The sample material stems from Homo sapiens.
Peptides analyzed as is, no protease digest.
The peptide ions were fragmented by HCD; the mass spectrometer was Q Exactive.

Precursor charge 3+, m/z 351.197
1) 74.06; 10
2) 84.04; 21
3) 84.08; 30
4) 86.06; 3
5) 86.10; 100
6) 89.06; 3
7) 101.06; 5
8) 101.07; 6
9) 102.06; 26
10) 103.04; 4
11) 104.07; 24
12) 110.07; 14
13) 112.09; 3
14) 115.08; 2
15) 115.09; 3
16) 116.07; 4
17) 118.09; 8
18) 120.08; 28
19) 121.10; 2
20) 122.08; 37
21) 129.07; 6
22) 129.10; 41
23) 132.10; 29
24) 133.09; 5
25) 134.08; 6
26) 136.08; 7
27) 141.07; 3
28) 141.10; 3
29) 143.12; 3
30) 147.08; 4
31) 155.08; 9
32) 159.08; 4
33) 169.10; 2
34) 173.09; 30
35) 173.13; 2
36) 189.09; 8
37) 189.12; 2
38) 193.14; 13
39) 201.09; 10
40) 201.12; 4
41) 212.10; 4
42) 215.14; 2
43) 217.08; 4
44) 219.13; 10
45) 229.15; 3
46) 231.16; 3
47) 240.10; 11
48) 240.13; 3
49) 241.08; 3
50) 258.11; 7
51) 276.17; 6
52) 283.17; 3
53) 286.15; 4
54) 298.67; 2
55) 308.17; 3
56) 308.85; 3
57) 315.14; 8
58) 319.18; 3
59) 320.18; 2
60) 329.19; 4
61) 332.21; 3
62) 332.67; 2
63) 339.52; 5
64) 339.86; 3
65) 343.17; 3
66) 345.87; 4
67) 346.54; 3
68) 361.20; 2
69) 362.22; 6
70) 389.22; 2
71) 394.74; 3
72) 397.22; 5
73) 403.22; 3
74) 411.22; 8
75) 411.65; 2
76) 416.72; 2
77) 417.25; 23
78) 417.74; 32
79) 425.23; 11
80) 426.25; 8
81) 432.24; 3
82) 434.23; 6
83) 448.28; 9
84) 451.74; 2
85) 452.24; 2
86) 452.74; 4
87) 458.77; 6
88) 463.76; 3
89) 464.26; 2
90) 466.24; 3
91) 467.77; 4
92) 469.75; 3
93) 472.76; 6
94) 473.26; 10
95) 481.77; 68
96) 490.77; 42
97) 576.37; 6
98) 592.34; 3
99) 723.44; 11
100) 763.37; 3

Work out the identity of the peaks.
132.10 → y1
219.13 → y2
320.18 → y3
448.28 → y4
576.37 → y5
723.44 → y6
362.22 → y6^2+
426.25 → y7^2+
490.77 → y8^2+
201.09 → b2
201.12 → y2-H2O
417.25 → y7-H2O^2+
417.74 → y7-NH3^2+
481.77 → y8-H2O^2+
451.74 → b8-H2O^2+
452.24 → b8-NH3^2+
173.09 → a2
189.09 → int. TS
240.10 → int. EQ-H2O
258.11 → int. EQ
276.17 → int. FK
74.06 → immonium T
84.04 → immonium E-H2O
84.08 → immonium K-NH3
86.10 → immonium L/I
101.07 → immonium Q
102.06 → immonium E
120.08 → immonium F

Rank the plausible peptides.
AEQFKKTSL
Probability: 99%

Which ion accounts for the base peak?
That's immonium L/I at m/z 86.10, in other words the immonium ion of leucine or isoleucine.

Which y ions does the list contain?
y1, y2, y3, y4, y5, y6, y7 and y8.